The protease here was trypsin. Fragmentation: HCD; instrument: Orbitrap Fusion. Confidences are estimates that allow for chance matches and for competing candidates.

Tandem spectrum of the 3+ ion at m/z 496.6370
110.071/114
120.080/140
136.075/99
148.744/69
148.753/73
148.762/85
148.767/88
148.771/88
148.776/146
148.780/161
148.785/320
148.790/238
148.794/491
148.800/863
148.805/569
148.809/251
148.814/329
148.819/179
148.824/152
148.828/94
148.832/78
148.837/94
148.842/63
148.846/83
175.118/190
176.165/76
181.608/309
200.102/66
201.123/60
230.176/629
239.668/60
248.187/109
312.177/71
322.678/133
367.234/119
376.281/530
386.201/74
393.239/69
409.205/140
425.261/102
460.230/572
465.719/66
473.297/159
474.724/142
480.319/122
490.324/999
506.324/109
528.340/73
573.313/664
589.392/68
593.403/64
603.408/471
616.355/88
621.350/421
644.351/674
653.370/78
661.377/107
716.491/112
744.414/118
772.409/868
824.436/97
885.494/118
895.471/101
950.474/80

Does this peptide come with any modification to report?
Yes, record a TMT 6/10/11-plex tag on the N-terminus and a TMT 6/10/11-plex tag on K9.

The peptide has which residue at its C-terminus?
Lysine, written K.

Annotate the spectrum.
376.281: y1 +K[TMT6plex], 490.324: y2 +N, 603.408: y3 +L, 716.491: y4 +L, 460.230: b2 +[TMT6plex]-DD, 573.313: b3 +I, 644.351: b4 +A, 772.409: b5 +Q, 885.494: b6 +L, 473.297: y2-NH3, 506.324: y7-NH3^2, 616.355: a4, 744.414: a5

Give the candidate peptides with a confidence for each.
- [TMT6plex]-DDIAQLLNK[TMT6plex] - confident

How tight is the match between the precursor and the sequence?
The calculated m/z is 496.6326, so the error is +8.8 ppm.

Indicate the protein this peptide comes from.
Chromosome partition protein MukF (mukF, Q8XDG2), residues 187 to 195.

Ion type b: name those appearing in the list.
b2, b3, b4, b5 and b6.

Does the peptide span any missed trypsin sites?
No.